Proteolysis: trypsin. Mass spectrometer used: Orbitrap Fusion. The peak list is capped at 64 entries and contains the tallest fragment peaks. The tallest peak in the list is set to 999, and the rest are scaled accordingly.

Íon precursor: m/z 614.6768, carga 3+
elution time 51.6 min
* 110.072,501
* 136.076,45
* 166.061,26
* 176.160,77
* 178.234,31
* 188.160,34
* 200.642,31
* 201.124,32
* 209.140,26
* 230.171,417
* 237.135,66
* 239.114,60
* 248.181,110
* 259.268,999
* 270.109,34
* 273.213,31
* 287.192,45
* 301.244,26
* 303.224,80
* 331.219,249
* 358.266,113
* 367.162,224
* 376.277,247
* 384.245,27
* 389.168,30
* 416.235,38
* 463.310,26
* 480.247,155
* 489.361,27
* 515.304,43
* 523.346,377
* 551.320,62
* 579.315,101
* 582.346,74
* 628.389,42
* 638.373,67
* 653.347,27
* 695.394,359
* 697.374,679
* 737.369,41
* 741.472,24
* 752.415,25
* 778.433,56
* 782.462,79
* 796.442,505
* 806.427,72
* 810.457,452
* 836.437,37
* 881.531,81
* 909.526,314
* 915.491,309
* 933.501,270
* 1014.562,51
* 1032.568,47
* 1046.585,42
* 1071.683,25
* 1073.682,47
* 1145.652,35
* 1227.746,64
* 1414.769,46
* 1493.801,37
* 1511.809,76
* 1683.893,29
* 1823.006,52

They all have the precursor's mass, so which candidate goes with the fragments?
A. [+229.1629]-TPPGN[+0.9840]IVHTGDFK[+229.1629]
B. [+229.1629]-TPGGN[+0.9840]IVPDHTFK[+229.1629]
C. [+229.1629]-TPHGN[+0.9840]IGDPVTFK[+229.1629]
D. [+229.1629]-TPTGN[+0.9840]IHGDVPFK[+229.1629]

Best fit: A
How many b and y ions does each candidate match? 16 for A, 5 for B, 6 for C and 5 for D.

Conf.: 0.99
Peak assignments:
- 697.374: b5
- 796.442: y5
- 110.072: H immonium
- 810.457: b6
- 230.171: tag ion
- 523.346: y2
- 695.394: y4
- 909.526: b7
- 915.491: y6-H2O
- 933.501: y6
- 331.219: b1
- 376.277: y1
- 367.162: PPGN[+0.9840] internal
- 480.247: PPGN[+0.9840]I internal
- 358.266: y1-H2O
- 579.315: PPGN[+0.9840]IV internal
- 881.531: a7
- 303.224: a1
- 782.462: a6
- 1511.809: y12
- 582.346: b4
- 638.373: y3
- 237.135: VH internal
- 239.114: HT internal
- 778.433: y5-H2O
- 1014.562: y7-H2O
- 1032.568: y7
- 1414.769: y11
- 1046.585: b8
- 1493.801: y12-H2O
- 1145.652: y8
- 270.109: PGN[+0.9840] internal
- 209.140: VH-CO internal